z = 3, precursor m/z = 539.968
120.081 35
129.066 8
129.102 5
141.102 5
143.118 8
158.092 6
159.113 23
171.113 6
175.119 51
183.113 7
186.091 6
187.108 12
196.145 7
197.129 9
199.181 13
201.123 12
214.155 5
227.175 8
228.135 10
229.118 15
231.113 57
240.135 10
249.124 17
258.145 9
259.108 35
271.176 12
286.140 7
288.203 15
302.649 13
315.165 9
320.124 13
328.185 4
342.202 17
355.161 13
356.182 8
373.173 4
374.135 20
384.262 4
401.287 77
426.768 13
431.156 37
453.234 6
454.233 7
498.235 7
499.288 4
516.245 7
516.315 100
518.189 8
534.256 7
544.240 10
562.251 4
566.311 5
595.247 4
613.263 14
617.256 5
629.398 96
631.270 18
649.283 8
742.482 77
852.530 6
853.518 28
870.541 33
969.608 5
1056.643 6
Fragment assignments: 175.119 is y1, 288.203 is y2, 401.287 is y3, 516.315 is y4, 629.398 is y5, 742.482 is y6, 870.541 is y7, 969.608 is y8, 1056.643 is y9, 562.251 is b5, 649.283 is b6, 158.092 is y1-NH3, 271.176 is y2-NH3, 384.262 is y3-NH3, 499.288 is y4-NH3, 852.530 is y7-H2O, 853.518 is y7-NH3, 426.768 is y7-H2O²⁺, 259.108 is b2-H2O, 374.135 is b3-H2O, 431.156 is b4-H2O, 544.240 is b5-H2O, 631.270 is b6-H2O, 249.124 is a2, 534.256 is a5, 143.118 is int GL-CO, 159.113 is int SV-CO, 171.113 is int GL, 183.113 is int LS-H2O, 187.108 is int SV, 199.181 is int LL-CO, 201.123 is int LS, 227.175 is int LL, 228.135 is int VQ, 229.118 is int LD, 240.135 is int GLS-H2O, 258.145 is int GLS, 286.140 is int DGL, 315.165 is int SVQ, 320.124 is int FDG, 342.202 is int LLD, 373.173 is int DGLS, 120.081 is imm F
Top candidate: EFDGLSVQLLDLIR - near certain
PTMs: none
Bond coverage: 9 of 13
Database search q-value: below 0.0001
Order not shown by the fragments: E1-L5

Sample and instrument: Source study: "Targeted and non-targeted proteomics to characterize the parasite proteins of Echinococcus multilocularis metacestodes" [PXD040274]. This one is from Echinococcus multilocularis. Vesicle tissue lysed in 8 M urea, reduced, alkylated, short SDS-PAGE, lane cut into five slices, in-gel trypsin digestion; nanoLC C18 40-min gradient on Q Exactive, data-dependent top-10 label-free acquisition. Protein digestion was performed with trypsin. The data were collected using HCD fragmentation.